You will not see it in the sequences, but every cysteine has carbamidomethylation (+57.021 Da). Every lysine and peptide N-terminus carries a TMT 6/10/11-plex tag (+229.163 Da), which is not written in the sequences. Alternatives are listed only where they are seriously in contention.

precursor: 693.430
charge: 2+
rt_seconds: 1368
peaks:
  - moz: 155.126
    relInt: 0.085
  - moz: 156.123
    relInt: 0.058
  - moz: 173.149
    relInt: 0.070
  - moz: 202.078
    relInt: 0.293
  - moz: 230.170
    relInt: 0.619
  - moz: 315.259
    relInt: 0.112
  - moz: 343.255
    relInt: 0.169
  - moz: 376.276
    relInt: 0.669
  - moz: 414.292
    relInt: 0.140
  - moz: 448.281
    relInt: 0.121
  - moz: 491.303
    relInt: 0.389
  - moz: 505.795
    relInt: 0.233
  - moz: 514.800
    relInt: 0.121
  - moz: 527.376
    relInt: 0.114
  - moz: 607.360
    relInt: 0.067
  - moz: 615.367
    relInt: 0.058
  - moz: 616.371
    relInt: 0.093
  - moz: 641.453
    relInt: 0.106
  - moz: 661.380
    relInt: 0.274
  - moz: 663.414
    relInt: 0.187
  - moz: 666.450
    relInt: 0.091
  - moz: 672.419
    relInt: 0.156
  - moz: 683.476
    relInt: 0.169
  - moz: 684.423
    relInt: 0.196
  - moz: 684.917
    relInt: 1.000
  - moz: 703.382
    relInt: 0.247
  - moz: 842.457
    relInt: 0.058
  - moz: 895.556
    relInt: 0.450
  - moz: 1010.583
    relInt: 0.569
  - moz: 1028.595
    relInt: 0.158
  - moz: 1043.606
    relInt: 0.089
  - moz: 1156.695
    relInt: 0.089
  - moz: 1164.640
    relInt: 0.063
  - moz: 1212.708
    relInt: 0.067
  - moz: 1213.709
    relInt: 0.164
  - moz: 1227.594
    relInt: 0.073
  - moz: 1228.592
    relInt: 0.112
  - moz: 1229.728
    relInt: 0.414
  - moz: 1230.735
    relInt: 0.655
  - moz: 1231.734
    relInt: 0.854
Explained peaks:
230.170 whole tag
315.259 a1
343.255 b1
376.276 y1
414.292 b2
448.281 b6^2+
491.303 y2
505.795 b7^2+
527.376 b3
666.450 b4-NH3
683.476 b4
684.423 p-H2O^2+
684.917 p-NH3^2+
703.382 y4
842.457 y5-NH3
895.556 b6
1010.583 b7
1043.606 y7
Proposed peptide: IAIRPDDK
Posterior probability: 99%
PTMs: only the fixed ones
Elemental formula: C56[13C]8H110N14[15N]2O17
Share of listed intensity explained: 56%
Termini: one end was not made by the enzyme
Order taken from the database: P5-D6

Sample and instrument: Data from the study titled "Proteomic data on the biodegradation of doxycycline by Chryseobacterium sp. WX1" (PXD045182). Sample: Chryseobacterium sp. P567. Conditions of this sample: strain: WX1; material: cells; time: 24 h; medium: doxycycline degradation medium. The digesting enzyme was trypsin. MS instrument: Orbitrap Exploris 480 | fragmentation: HCD.